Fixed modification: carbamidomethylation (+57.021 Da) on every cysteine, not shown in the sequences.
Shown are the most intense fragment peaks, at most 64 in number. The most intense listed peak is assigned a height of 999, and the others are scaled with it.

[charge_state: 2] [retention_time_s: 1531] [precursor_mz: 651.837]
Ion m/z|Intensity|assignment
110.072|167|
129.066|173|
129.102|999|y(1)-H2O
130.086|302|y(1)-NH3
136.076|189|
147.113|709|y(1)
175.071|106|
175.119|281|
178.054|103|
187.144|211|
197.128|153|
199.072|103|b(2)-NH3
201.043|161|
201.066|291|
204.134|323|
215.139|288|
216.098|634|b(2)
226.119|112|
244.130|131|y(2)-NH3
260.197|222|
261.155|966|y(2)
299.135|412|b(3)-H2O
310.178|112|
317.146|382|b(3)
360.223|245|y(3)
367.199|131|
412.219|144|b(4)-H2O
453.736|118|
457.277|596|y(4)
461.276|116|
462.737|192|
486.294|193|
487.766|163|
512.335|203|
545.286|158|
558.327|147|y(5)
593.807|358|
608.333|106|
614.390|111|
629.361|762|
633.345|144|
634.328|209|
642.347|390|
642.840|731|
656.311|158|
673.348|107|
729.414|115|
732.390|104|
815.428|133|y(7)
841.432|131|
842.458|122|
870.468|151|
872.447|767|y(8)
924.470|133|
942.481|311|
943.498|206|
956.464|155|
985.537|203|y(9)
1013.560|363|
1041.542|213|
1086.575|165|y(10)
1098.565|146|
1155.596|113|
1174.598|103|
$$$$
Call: TNTIGEQTPVNK selected as M+1 - highly likely, 90%
Calculated mass: 1300.6623 Da
Cleavages seen: 9 of 11
Residues whose order the peaks leave open: T1-N2, E6-Q7
Likely interfering peptide: QFRPSGPATVGGK, charge 2, m/z 651.35; its peaks: 204.13 is y(2); 629.36 is y(7); 841.43 is b(8); 870.47 is y(10); 942.48 is b(9); 1041.54 is b(10); 1098.57 is b(11); 1155.60 is b(12)

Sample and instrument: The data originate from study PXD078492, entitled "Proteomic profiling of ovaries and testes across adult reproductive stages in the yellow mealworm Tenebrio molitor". This sample is of Tenebrio molitor origin. Conditions of this sample: material: ovary; time: 1 days post-eclosion. Protein cleavage by trypsin. The instrument was Q Exactive HF, and the fragmentation method was HCD.